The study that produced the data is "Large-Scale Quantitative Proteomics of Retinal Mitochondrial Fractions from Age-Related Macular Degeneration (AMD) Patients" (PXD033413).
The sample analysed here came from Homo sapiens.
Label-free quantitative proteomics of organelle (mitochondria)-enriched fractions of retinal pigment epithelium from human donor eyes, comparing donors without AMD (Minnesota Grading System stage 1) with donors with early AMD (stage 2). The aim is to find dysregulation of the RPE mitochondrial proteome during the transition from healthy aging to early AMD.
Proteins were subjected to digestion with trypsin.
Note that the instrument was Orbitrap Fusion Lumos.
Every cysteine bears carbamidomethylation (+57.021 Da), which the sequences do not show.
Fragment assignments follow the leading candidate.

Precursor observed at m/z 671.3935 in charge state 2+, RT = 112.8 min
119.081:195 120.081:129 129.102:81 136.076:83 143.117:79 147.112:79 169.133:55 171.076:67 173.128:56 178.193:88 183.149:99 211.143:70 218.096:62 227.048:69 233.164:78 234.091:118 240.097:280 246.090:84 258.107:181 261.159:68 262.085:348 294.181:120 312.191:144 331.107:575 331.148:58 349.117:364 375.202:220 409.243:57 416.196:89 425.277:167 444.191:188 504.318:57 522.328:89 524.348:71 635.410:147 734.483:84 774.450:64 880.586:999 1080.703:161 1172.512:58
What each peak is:
129.10	y(1)-H2O
147.11	y(1)
183.15	internal-IP-CO
211.14	internal-IP
234.09	a(2)
262.09	b(2)
294.18	internal-IPT-H2O
312.19	internal-IPT
331.11	b(3)-H2O
349.12	b(3)
409.24	internal-PIPT
425.28	internal-IPTI
444.19	b(4)-H2O
522.33	internal-PIPTI
524.35	internal-PTIIV
635.41	internal-PIPTII
880.59	y(8)
1080.70	y(10)
Proposed peptide: TCSIPIPTIIVK
Match confidence: 90%
Elemental formula: C61H108N14O17S
Matched intensity: 64%
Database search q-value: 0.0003
Protein: SH3 and multiple ankyrin repeat domains protein 2 (SHANK2, Q9UPX8)
Protein positions: 1026-1037
Taxon: Homo sapiens